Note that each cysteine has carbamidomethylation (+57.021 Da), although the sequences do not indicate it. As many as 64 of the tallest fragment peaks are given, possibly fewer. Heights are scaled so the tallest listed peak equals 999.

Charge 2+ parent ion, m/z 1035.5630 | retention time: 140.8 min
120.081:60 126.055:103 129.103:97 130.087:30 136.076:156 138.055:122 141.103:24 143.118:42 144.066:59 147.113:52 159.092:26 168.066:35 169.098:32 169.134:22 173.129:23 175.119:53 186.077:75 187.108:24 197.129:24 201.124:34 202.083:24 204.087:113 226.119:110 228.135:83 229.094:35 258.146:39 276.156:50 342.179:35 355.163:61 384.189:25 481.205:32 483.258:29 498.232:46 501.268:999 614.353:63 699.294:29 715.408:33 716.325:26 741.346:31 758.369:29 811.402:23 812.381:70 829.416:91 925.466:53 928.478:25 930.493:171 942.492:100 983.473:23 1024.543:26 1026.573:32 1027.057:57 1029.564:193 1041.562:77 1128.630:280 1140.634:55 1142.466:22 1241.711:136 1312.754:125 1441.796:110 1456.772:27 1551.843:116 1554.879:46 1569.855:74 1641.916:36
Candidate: INNSSLEAIVVTNTIPQEK [confident]
Chemical formula: C89H152N24O32 | Precursor mass error: +5.3 ppm | Intensity explained: 76% | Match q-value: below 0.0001 | Protein: ribose-phosphate diphosphokinase (733021, Q1HPL4) | Location: 285-303 | Order not shown by the fragments: I1-N2, T12-N13, P16-Q17
Matched peaks: 129.103 -> y1-H2O; 130.087 -> y1-NH3; 147.113 -> y1; 173.129 -> SL-CO internal; 201.124 -> SL internal; 202.083 -> NS internal; 226.119 -> PQ internal; 228.135 -> b2; 229.094 -> NN internal; 258.146 -> y2-H2O; 276.156 -> y2; 342.179 -> b3; 355.163 -> PQE internal; 483.258 -> y4-H2O; 498.232 -> b5-H2O; 501.268 -> y4; 614.353 -> y5; 715.408 -> y6; 741.346 -> b7-NH3; 758.369 -> b7; 811.402 -> b8-H2O; 812.381 -> b8-NH3; 829.416 -> b8; 925.466 -> b9-NH3; 930.493 -> y8; 942.492 -> b9; 1024.543 -> b10-NH3; 1027.057 -> precursor-NH3^2; 1029.564 -> y9; 1041.562 -> b10; 1128.630 -> y10; 1140.634 -> b11; 1241.711 -> y11; 1312.754 -> y12; 1441.796 -> y13; 1456.772 -> b14; 1551.843 -> b15-H2O; 1554.879 -> y14; 1569.855 -> b15; 1641.916 -> y15

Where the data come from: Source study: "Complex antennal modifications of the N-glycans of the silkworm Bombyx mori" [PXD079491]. The biological material was derived from Bombyx mori. Conditions of this sample: extract: HILIC glycopeptide enrichment, trypsin in-solution digest. Protease used: trypsin. Fragmentation by HCD; spectra measured on Q Exactive HF.